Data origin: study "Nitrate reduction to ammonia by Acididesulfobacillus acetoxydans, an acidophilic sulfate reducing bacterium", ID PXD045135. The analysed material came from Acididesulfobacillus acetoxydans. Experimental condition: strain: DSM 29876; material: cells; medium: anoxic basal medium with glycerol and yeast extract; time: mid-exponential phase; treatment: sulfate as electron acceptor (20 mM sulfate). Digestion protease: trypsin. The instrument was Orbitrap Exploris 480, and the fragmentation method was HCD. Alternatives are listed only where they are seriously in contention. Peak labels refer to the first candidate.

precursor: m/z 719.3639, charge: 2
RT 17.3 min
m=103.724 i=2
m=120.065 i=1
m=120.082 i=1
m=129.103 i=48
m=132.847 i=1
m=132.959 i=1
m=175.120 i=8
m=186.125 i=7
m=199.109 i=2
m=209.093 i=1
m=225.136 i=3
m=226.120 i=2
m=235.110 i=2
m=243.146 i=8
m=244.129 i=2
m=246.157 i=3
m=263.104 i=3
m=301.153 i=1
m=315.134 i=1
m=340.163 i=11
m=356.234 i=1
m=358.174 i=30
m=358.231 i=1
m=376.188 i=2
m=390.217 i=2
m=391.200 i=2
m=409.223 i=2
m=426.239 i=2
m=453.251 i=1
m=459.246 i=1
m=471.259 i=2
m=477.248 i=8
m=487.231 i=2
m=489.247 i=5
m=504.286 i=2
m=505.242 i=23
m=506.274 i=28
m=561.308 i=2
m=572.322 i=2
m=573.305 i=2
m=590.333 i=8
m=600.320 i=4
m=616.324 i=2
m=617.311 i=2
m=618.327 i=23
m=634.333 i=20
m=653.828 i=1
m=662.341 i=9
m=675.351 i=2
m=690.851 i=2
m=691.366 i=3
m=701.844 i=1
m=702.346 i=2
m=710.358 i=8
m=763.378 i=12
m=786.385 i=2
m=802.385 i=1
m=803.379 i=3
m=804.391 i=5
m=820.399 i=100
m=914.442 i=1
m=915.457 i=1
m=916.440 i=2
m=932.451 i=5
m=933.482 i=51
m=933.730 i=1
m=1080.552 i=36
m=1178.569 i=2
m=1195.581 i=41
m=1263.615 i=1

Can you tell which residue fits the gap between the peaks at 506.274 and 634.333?
Taking the difference yields 128.059, in agreement with glutamine (Q), residue mass 128.059.

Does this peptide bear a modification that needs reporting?
No, nothing to report.

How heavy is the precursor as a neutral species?
(m/z − 1.00728) × 2 = 1436.713 Da.

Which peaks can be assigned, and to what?
175.12	y1
246.16	y2
409.22	y3
506.27	y4
634.33	y5
763.38	y6
820.40	y7
933.48	y8
1080.55	y9
1195.58	y10
662.34	y11++
690.85	y12++
243.15	b3
358.17	b4
505.24	b5
618.33	b6
675.35	b7
804.39	b8
932.45	b9
1263.62	b12
489.25	y4-NH3
617.31	y5-NH3
802.39	y7-H2O
803.38	y7-NH3
653.83	y11-NH3++
225.14	b3-H2O
226.12	b3-NH3
340.16	b4-H2O
487.23	b5-H2O
600.32	b6-H2O
301.15	b6-NH3++
786.39	b8-H2O
914.44	b9-H2O
477.25	a5
590.33	a6
710.36	p-H2O++
186.13	int(GK)
235.11	int(YA)
244.13	int(KD)
263.10	int(DF)
315.13	int(GEQ)
376.19	int(DFL)
391.20	int(KDF)
504.29	int(KDFL)
120.08	immonium F

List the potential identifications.
GGKDFLGEQPYAR
Conf.: 99%

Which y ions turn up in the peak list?
y1, y2, y3, y4, y5, y6, y7, y8, y9, y10, y11 and y12.

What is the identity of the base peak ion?
At m/z 820.399: y7, corresponding to the last 7 residues (GEQPYAR), charge 1+.

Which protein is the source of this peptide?
Glycerol-3-phosphate dehydrogenase (DEACI_1302, A0A8S0W7E1), residues 326 to 338.